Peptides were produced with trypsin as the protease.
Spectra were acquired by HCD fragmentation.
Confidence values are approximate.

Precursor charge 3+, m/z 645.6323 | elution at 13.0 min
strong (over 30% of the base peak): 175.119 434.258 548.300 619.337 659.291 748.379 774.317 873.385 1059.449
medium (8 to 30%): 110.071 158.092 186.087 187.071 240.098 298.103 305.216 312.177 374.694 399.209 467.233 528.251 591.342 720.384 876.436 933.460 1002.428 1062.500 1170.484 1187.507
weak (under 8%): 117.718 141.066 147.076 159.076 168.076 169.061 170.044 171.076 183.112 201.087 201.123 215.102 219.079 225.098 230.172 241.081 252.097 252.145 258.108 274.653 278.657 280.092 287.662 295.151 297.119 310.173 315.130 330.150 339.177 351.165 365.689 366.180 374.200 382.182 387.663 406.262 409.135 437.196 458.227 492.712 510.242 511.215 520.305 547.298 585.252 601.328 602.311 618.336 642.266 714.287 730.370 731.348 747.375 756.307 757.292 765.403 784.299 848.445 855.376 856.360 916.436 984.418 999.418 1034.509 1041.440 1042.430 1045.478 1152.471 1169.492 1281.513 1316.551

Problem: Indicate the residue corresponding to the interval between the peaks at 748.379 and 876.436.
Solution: They sit 128.057 apart, and that matches glutamine (Q) (residue mass 128.059).

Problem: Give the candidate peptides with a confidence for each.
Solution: [TMTpro]-ENAEQGEVDMESHR
Confidence in the match: secure, 99%

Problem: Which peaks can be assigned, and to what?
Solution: Imm-H 110.07 | y1-NH3 158.09 | GE-CO internal 159.08 | GE-H2O internal 169.06 | y1 175.12 | NA internal 186.09 | GE internal 187.07 | AE internal 201.09 | VD internal 215.10 | SH internal 225.10 | EQ-H2O internal 240.10 | EQ internal 258.11 | y2-NH3 295.15 | NAE-H2O internal 297.12 | tag ion 305.22 | y2 312.18 | NAE internal 315.13 | y5++ 330.15 | y3-NH3 382.18 | y6++ 387.66 | y3 399.21 | a1 406.26 | b1 434.26 | y7++ 437.20 | y8-H2O++ 492.71 | y4-H2O 510.24 | a2 520.31 | y4 528.25 | b2 548.30 | y10-H2O++ 585.25 | a3 591.34 | b3-H2O 601.33 | b3-NH3 602.31 | b3 619.34 | y5-NH3 642.27 | y5 659.29 | a4 720.38 | b4-H2O 730.37 | b4-NH3 731.35 | b4 748.38 | y6-H2O 756.31 | y6-NH3 757.29 | y6 774.32 | a5 848.45 | y7-H2O 855.38 | y7-NH3 856.36 | y7 873.39 | b5 876.44 | b6-NH3 916.44 | b6 933.46 | y8-H2O 984.42 | y8 1002.43 | a7 1034.51 | y9-H2O 1041.44 | y9-NH3 1042.43 | b7-NH3 1045.48 | y9 1059.45 | b7 1062.50 | y10-H2O 1169.49 | y10-NH3 1170.48 | y10 1187.51 | y11 1316.55

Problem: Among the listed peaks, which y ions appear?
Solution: y1, y2, y3, y4, y5, y6, y7, y8, y9, y10 and y11.